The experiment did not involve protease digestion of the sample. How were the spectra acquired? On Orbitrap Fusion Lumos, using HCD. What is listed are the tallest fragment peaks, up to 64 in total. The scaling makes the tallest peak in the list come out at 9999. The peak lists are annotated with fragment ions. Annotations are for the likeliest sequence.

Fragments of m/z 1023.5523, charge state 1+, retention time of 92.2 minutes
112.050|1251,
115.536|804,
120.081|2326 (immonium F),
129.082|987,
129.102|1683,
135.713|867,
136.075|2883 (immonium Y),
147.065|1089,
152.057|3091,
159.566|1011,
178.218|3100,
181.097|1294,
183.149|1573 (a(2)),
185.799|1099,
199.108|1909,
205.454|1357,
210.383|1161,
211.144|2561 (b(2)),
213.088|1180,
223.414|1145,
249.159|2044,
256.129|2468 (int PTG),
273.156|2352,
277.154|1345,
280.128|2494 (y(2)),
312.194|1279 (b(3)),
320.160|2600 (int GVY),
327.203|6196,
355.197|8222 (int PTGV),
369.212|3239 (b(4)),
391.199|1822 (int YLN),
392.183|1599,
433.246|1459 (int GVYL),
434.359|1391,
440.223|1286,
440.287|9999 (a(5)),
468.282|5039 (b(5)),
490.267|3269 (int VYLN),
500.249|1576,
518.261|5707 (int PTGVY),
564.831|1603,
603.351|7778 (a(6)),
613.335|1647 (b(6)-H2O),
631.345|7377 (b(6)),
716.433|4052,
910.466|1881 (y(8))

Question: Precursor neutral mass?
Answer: That works out to 1022.545 Da: (m/z − 1.00728) × 1.

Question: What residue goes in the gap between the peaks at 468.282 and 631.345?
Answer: For a gap of 163.063, the match is tyrosine (Y), with residue mass 163.063.

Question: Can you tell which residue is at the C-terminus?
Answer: F, phenylalanine.

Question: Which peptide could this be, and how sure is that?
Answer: LPTGVYLNF (99%)